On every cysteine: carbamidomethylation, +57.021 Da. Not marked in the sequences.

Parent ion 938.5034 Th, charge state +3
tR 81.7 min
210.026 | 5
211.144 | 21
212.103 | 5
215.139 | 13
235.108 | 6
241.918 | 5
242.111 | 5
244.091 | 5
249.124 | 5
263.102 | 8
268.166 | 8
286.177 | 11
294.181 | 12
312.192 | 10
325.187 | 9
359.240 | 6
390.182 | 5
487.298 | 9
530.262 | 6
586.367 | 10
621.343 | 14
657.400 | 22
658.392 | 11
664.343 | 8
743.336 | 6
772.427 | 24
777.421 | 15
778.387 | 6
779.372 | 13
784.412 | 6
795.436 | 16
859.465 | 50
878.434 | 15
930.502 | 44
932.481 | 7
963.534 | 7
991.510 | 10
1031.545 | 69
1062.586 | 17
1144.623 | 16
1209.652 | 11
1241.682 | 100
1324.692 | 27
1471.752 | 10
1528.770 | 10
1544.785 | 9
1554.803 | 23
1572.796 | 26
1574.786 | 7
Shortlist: {"ALTSALTHPAVFDFTPLTASDAVQALR": "99%"}
PTMs: none | Calculated monoisotopic mass: 2812.4759 Da | Error: +4.4 ppm | Matched intensity: 82% | Backbone bonds with an ion: 17 of 26 | Source protein: Eukaryotic translation initiation factor 3 subunit M (ASPBRDRAFT_48622, A0A1L9U4R6) | Precursor neutral mass: 2812.488 Da | Residues whose order the peaks leave open: A1-T3, S4-H8, P9-A10, A25-R27
Labelled peaks:
210.026 | 5 none
211.144 | 21 internal-PL
212.103 | 5 none
215.139 | 13 internal-LT
235.108 | 6 internal-FD-CO
241.918 | 5 none
242.111 | 5 none
244.091 | 5 none
249.124 | 5 internal-FT
263.102 | 8 internal-FD
268.166 | 8 b(3)-H2O
286.177 | 11 b(3)
294.181 | 12 internal-TPL-H2O
312.192 | 10 internal-TPL
325.187 | 9 none
359.240 | 6 y(3)
390.182 | 5 none
487.298 | 9 y(4)
530.262 | 6 internal-PAVFD
586.367 | 10 y(5)
621.343 | 14 y(12)²⁺
657.400 | 22 y(6)
658.392 | 11 none
664.343 | 8 none
743.336 | 6 none
772.427 | 24 y(7)
777.421 | 15 b(8)-H2O
778.387 | 6 none
779.372 | 13 none
784.412 | 6 none
795.436 | 16 b(8)
859.465 | 50 y(8)
878.434 | 15 none
930.502 | 44 y(9)
932.481 | 7 precursor-H2O³⁺
963.534 | 7 b(10)
991.510 | 10 none
1031.545 | 69 y(10)
1062.586 | 17 b(11)
1144.623 | 16 y(11)
1209.652 | 11 b(12)
1241.682 | 100 y(12)
1324.692 | 27 b(13)
1471.752 | 10 b(14)
1528.770 | 10 none
1544.785 | 9 none
1554.803 | 23 b(15)-H2O
1572.796 | 26 b(15)
1574.786 | 7 none

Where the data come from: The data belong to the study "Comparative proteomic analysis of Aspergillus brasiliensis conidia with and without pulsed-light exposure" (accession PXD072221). Derived from Aspergillus brasiliensis CBS 101740. Experimental condition: strain: CBS 101740; material: conidia; treatment: untreated control; dose: 0 J/cm2. Digestion: trypsin. The instrument used was Q Exactive HF.